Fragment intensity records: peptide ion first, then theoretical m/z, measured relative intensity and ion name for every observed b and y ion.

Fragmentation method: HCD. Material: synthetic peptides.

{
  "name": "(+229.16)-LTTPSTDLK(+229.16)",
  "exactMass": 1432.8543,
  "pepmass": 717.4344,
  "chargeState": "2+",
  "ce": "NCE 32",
  "mz_array": [343.25,376.28,444.30,489.36,495.79,545.35,604.39,705.43,729.43,792.47,830.48,889.52,945.51,990.57,1058.59,1091.61],
  "intensity_array": [569,290,410,999,10,639,90,80,50,80,30,949,609,240,90,470],
  "ion": ["b1+","y1+","b2+","y2+","y7++","b3+","y3+","y4+","b5+","y5+","b6+","y6+","b7+","y7+","b8+","y8+"]
}

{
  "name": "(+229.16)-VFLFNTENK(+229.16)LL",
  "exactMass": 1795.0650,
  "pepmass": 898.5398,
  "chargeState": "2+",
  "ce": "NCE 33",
  "mz_array": [329.24,476.31,589.39,602.44,716.49,736.46,776.45,832.99,845.53,850.50,946.58,951.55,1060.62,1080.59,1194.64,1207.69,1320.77,1467.84],
  "intensity_array": [999,629,639,110,260,300,859,889,150,170,190,70,300,110,60,380,230,400],
  "ion": ["b1+","b2+","b3+","y3+","y4+","b4+","b9++","b10++","y5+","b5+","y6+","b6+","y7+","b7+","b8+","y8+","y9+","y10+"]
}

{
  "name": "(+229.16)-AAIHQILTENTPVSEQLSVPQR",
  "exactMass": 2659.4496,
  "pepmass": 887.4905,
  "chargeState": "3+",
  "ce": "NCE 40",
  "mz_array": [175.12,301.21,311.70,372.24,375.73,400.23,432.27,485.33,488.81,499.30,586.33,622.39,699.41,750.45,827.47,863.53,956.52,976.61,1043.55,1142.62,1239.67,1340.72,1454.76],
  "intensity_array": [200,120,360,410,999,270,180,749,60,60,110,509,70,230,70,90,30,30,100,30,170,10,20],
  "ion": ["y1+","b1+","b4++","b2+","b5++","y3+","b6++","b3+","b7++","y4+","y5+","b4+","y6+","b5+","y7+","b6+","y8+","b7+","y9+","y10+","y11+","y12+","y13+"]
}

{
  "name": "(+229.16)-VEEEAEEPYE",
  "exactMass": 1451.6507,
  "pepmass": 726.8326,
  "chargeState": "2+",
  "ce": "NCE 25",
  "mz_array": [148.06,311.12,408.18,537.22,716.37,787.40,916.45,1045.49],
  "intensity_array": [24,146,853,49,97,122,244,999],
  "ion": ["y1+","y2+","y3+","y4+","b4+","b5+","b6+","b7+"]
}

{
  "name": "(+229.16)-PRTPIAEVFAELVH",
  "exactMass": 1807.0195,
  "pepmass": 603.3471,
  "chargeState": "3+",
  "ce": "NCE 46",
  "mz_array": [156.08,242.17,255.15,292.69,368.23,397.76,433.28,483.32,497.80,547.33,584.37,620.87,656.38,720.91,794.51,865.55,994.59,1093.66,1240.73,1311.76,1440.80],
  "intensity_array": [999,30,80,10,10,50,90,20,779,529,10,200,70,10,20,40,250,100,20,10,20],
  "ion": ["y1+","b2++","y2+","b3++","y3+","b5++","b6++","b2+","b7++","b8++","b3+","b9++","b10++","b11++","b5+","b6+","b7+","b8+","b9+","b10+","b11+"]
}

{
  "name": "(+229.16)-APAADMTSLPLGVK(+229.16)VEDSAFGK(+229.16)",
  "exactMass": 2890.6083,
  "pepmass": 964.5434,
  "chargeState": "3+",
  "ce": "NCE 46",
  "mz_array": [301.21,376.28,398.26,433.30,469.30,540.33,580.37,651.40,655.36,738.43,786.40,853.46,887.45,974.48,982.50,1081.57],
  "intensity_array": [999,330,130,320,220,150,170,70,639,230,100,50,80,90,50,30],
  "ion": ["b1+","y1+","b2+","y2+","b3+","b4+","y3+","y4+","b5+","y5+","b6+","y6+","b7+","b8+","y7+","y8+"]
}

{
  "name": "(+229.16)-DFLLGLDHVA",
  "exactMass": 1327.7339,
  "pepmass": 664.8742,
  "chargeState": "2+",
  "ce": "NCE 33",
  "mz_array": [189.12,326.18,345.20,441.21,492.27,570.82,605.35,611.31,620.35,718.43,775.46,888.54,1003.57,1140.63],
  "intensity_array": [40,130,100,30,130,789,310,20,100,250,280,140,999,10],
  "ion": ["y2+","y3+","b1+","y4+","b2+","b8++","b3+","y6+","b9++","b4+","b5+","b6+","b7+","b8+"]
}

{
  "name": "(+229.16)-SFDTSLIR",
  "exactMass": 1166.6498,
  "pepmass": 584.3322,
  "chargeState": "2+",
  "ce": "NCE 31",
  "mz_array": [175.12,288.20,317.20,401.29,464.27,488.32,579.30,589.37,680.35,704.39,767.38,851.46,880.46,993.55],
  "intensity_array": [779,40,120,20,40,30,959,999,60,50,250,90,420,250],
  "ion": ["y1+","y2+","b1+","y3+","b2+","y4+","b3+","y5+","b4+","y6+","b5+","y7+","b6+","b7+"]
}

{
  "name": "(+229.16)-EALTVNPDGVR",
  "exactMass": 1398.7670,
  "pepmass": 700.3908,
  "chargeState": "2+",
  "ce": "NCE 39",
  "mz_array": [175.12,274.19,331.21,359.21,430.25,543.33,644.38,657.33,743.45,756.40,857.49,970.53,1041.57,1069.57,1126.59,1225.66],
  "intensity_array": [240,10,999,190,170,120,150,20,80,20,120,30,60,50,10,10],
  "ion": ["y1+","y2+","y3+","b1+","b2+","b3+","b4+","y6+","b5+","y7+","b6+","y9+","y10+","b8+","b9+","b10+"]
}

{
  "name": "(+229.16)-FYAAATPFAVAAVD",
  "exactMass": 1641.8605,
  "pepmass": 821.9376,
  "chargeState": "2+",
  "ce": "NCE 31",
  "mz_array": [233.11,375.19,540.30,611.34,682.38,753.41,854.46,1098.58,1169.62,1268.69],
  "intensity_array": [74,21,21,43,85,223,999,43,181,43],
  "ion": ["y2+","y4+","b2+","b3+","b4+","b5+","b6+","b8+","b9+","b10+"]
}

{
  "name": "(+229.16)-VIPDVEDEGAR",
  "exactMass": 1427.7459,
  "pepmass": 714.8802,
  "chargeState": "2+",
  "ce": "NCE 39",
  "mz_array": [175.12,246.16,303.18,329.24,432.22,442.32,494.22,547.25,654.40,676.29,753.47,775.36,882.51,890.39,987.44,997.54,1100.52,1126.58,1183.60],
  "intensity_array": [260,20,330,999,719,609,20,140,300,30,80,410,40,50,430,100,150,20,20],
  "ion": ["y1+","y2+","y3+","b1+","y4+","b2+","y9++","y5+","b4+","y6+","b5+","y7+","b6+","y8+","y9+","b7+","y10+","b8+","b9+"]
}

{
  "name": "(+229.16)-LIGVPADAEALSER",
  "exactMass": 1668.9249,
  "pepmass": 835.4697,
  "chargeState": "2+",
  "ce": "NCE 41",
  "mz_array": [175.12,304.16,343.25,391.19,456.34,504.28,513.36,575.31,612.43,704.36,775.39,780.52,890.42,895.55,961.46,966.58,1058.51,1095.62,1157.58,1166.66,1214.60,1327.69],
  "intensity_array": [549,60,999,80,340,50,859,280,500,30,480,20,30,80,20,20,190,20,20,10,90,60],
  "ion": ["y1+","y2+","b1+","y3+","b2+","y4+","b3+","y5+","b4+","y6+","y7+","b6+","y8+","b7+","y9+","b8+","y10+","b9+","y11+","b10+","y12+","y13+"]
}

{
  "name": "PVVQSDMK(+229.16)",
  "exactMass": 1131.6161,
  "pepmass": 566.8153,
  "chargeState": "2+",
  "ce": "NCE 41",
  "mz_array": [197.13,296.20,376.28,424.26,507.32,622.34,709.38,837.43,936.50],
  "intensity_array": [999,170,679,30,739,240,669,340,320],
  "ion": ["b2+","b3+","y1+","b4+","y2+","y3+","y4+","y5+","y6+"]
}

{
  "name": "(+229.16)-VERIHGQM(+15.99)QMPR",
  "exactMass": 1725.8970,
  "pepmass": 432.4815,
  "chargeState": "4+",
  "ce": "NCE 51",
  "mz_array": [136.59,175.12,272.17,288.85,307.69,329.24,403.21,432.77,458.28,461.28,525.31,531.27,614.38,727.47],
  "intensity_array": [20,789,609,60,999,290,50,120,350,110,40,50,50,40],
  "ion": ["y2++","y1+","y2+","b5+++","b3++","b1+","y3+","b5++","b2+","b6++","b7++","y4+","b3+","b4+"]
}